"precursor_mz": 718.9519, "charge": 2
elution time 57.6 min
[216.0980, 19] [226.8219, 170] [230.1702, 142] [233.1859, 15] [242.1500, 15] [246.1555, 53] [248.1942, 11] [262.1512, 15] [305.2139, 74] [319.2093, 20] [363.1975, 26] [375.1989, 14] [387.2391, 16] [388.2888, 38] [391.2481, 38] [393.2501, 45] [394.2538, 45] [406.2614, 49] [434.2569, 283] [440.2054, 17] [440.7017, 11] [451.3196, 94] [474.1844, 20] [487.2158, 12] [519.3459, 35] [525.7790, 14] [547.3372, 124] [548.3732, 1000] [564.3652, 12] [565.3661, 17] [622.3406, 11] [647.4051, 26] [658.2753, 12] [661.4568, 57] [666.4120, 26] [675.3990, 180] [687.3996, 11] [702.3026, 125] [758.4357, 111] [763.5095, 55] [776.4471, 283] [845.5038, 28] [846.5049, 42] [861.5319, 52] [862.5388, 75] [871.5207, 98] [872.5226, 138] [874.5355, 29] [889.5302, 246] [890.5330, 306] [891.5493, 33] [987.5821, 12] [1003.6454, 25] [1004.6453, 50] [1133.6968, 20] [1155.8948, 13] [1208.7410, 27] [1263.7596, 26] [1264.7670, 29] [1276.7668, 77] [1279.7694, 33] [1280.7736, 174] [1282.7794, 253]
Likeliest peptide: (tmtpro)-ELQTIPK(tmtpro) - firm
Molecular formula: C53[13C]14H115N11[15N]4O18; Theoretical neutral mass: 1435.8896 Da; Mass error: -0.2 ppm; Backbone bonds with an ion: 6 of 6; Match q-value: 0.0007; Measured neutral mass: 1435.889 Da
Peak labels:
242.1500: int LQ
305.2139: tag ion
406.2614: a1
434.2569: b1
451.3196: y1
519.3459: a2
547.3372: b2
548.3732: y2
647.4051: a3
661.4568: y3
675.3990: b3
758.4357: b4-H2O
776.4471: b4
861.5319: a5
871.5207: b5-H2O
889.5302: b5
1003.6454: y6

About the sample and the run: The protein sample was treated with trypsin for digestion. Source instrument: Orbitrap Fusion Lumos.